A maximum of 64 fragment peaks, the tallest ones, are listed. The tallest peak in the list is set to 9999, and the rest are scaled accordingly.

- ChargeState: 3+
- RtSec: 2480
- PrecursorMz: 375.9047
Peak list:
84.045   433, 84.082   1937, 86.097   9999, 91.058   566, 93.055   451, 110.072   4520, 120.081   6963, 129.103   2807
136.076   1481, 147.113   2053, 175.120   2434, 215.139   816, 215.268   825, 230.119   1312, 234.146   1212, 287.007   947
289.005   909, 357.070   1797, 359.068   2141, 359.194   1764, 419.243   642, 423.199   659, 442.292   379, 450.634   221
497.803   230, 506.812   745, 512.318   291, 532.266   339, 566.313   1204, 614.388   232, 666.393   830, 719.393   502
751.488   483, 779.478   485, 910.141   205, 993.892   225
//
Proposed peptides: {"IEIRPGIISK": "99%"}
Calculated monoisotopic mass: 1124.6917 Da
Precursor mass error: +0.5 ppm
Matched intensity: 43%
Bonds covered: 7 of 9
Protein: protein-synthesizing GTPase (PF3D7_1410600, Q8ILY9)
Protein positions: 288-297
Residues the ladder does not order: I3-R4, P5-G6
Peak assignments: 84.05 imm E-H2O, 84.08 imm K-NH3, 86.10 imm L/I, 129.10 y1-H2O+, 147.11 y1+, 215.14 a2+, 234.15 y2+, 442.29 y8++, 497.80 y9-H2O++, 506.81 y9++, 512.32 b4+, 614.39 y6+, 666.39 b6+, 751.49 a7+, 779.48 b7+

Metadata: The material is from Plasmodium falciparum 3D7. Sample conditions: strain: 3D7. Protease: trypsin. Instrument: Q Exactive HF-X (fragmentation by HCD).